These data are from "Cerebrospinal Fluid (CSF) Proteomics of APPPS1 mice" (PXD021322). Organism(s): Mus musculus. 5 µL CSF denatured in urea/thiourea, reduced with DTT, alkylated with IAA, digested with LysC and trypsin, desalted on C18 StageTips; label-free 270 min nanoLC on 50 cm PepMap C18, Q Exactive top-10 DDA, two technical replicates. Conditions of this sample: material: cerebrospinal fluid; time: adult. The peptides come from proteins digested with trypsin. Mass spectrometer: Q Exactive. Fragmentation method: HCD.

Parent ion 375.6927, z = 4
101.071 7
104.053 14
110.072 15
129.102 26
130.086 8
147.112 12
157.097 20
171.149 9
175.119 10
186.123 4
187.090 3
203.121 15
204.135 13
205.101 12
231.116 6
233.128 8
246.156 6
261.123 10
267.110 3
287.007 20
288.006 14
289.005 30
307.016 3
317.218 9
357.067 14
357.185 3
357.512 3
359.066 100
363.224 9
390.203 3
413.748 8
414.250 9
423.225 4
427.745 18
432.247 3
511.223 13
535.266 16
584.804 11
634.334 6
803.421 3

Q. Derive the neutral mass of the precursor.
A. 1498.742 Da, i.e. (m/z − 1.00728) × 4.

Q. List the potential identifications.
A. TMVVHEKQDDLGK
P(correct): 99%
Could also be: nothing close

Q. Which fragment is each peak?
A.
  129.102 y1-H2O
  535.266 y9++
  110.072 imm. H
  104.053 imm. M
  204.135 y2
  205.101 a2
  147.112 y1
  584.804 y10++
  317.218 y3
  130.086 y1-NH3
  101.071 imm. Q
  634.334 y11++
  423.225 y11+++
  186.123 y2-H2O
  390.203 y10+++
  357.185 y9+++
  803.421 y7
  432.247 y4